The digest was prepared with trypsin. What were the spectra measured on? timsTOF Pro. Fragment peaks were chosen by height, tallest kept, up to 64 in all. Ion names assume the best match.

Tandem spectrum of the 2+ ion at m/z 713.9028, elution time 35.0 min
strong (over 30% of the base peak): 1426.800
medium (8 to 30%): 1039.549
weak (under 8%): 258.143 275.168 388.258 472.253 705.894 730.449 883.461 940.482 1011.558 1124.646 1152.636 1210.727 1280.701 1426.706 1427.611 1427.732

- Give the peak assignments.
  y2 +QK = 275.168 | y3 +I = 388.258 | y7 = 730.449 | y11 = 1210.727 | b4 = 472.253 | b8 = 883.461 | b9 +G = 940.482 | b10 +V = 1039.549 | b11 +I = 1152.636 | b12 +Q = 1280.701 | y2-NH3 = 258.143 | a10 = 1011.558 | a11 = 1124.646 | prec = 1426.800

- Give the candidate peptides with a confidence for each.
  {"SEVRPQVSGVIQK": 0.99}

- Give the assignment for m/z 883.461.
  The ion b8 accounts for m/z 883.461: the first 8 residues (SEVRPQVS), charge 1+.

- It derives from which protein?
  Periplasmic multidrug efflux lipoprotein (CCNA_00851, A0A0H3C5Q7), residues 68 to 80.